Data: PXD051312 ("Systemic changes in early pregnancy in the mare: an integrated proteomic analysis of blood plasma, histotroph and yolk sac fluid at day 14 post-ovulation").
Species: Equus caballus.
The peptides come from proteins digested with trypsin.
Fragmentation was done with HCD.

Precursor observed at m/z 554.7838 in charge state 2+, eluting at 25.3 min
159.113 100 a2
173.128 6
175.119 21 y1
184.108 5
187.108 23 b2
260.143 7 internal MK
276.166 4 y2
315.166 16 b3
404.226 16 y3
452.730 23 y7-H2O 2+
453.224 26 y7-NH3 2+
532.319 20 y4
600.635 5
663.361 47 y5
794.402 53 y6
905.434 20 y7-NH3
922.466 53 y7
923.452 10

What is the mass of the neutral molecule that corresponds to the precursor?
Mass (neutral) 1107.553 Da, computed as (m/z − 1.00728) × 2.

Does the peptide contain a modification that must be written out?
No modification to report.

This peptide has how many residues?
9 amino acid residues.

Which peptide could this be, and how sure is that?
- SVQMMKQTR (0.99)

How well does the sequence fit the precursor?
We calculate m/z 554.7837, so the error is +0.1 ppm.

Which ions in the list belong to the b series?
b2 and b3.